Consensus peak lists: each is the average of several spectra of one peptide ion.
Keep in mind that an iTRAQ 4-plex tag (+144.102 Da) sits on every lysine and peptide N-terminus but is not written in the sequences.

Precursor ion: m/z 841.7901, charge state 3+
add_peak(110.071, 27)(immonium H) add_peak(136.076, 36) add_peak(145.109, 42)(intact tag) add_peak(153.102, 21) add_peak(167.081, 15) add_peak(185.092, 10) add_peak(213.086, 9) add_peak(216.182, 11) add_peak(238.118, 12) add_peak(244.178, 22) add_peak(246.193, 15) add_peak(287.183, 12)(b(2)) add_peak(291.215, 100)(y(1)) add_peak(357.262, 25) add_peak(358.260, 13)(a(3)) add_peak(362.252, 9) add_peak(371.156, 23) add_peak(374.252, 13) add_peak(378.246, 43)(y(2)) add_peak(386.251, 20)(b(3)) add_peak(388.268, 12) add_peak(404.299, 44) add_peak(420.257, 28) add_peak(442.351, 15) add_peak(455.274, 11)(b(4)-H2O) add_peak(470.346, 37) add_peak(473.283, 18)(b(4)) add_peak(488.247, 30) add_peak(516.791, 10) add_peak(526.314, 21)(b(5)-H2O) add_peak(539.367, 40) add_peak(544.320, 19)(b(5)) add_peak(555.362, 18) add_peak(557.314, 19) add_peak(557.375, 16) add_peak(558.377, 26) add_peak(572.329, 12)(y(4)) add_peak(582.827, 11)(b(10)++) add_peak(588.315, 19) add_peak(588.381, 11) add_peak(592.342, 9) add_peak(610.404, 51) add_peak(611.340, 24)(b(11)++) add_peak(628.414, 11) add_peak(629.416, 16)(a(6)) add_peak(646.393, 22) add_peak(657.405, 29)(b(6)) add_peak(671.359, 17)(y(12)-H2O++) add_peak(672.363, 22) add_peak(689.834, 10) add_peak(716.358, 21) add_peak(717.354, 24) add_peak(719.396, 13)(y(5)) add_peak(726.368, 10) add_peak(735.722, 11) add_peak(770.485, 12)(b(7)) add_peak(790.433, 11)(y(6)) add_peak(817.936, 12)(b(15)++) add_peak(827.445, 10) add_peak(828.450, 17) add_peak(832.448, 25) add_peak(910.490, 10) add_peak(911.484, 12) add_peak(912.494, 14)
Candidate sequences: {"AAVSALLEQHGLQGDVAFGHSK": 0.99}
Mods: only the fixed ones
Theoretical neutral mass: 2522.3485 Da
Share of listed intensity explained: 37%
Bonds covered: 14 of 21
Order not shown by the fragments: A1-A2, E8-H10, L12-D15, G19-H20

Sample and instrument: Source organism: Plasmodium falciparum. MS2 fragmentation method: HCD.